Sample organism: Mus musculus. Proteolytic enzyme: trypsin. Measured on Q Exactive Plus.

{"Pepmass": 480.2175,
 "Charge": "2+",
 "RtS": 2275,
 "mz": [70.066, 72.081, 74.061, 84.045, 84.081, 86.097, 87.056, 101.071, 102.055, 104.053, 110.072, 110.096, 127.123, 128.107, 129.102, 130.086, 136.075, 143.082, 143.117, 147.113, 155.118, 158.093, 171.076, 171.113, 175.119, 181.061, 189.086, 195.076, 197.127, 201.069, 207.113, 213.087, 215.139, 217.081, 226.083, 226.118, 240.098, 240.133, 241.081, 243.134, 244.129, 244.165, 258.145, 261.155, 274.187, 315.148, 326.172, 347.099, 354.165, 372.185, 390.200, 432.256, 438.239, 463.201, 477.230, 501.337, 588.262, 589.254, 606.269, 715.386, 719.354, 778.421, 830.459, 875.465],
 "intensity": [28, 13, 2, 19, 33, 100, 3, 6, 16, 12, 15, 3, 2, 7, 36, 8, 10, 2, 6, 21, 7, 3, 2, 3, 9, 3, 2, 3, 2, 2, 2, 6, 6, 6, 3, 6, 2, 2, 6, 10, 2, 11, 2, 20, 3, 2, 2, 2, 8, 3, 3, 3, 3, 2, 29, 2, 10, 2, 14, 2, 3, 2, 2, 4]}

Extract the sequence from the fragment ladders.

The 2+ precursor at m/z 480.2175 corresponds to a neutral mass of 958.420 Da.

y series, read from the C-terminus, starting from water plus a proton (19.018):
y1 147.113: +128.095 = K
y2 261.155: +114.042 = N
y3 390.200: +129.045 = E
y4 477.230: +87.030 = S
y5 606.269: +129.039 = E
y6 719.354: +113.085 = L/I
From the last y ion to the intact peptide (MH+): 240.07 = a stretch of undetermined residues

b-ion ladder, read starting at the N-terminus, from a single proton (1.007):
b? 241.081: +240.074 = a stretch of undetermined residues
b? 354.165: +113.084 = L/I

The steps fix [240.074 Da]LESENK, where a mass stands for residues that they leave open. Mass does not tell L from I, so L stands for either.

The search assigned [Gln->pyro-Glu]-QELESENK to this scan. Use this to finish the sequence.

The gap of 240.074 is [Gln->pyro-Glu]-QE, calculated 240.075.
Calculated mass 958.424 Da; observed 958.420 Da.

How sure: almost certain
Fragment annotation:
- 147.113: y1
- 261.155: y2
- 390.200: y3
- 477.230: y4
- 606.269: y5
- 719.354: y6
- 241.081: b2
- 354.165: b3
- 129.102: y1-H2O
- 130.086: y1-NH3
- 244.129: y2-NH3
- 372.185: y3-H2O
- 588.262: y5-H2O
- 84.045: a1
- 213.087: a2
- 326.172: a3
- 189.086: internal-ES-CO
- 215.139: internal-EL-CO
- 217.081: internal-ES
- 243.134: internal-EL
- 84.081: Imm-K-NH3
- 86.097: Imm-L/I
- 87.056: Imm-N
- 101.071: Imm-Q
- 102.055: Imm-E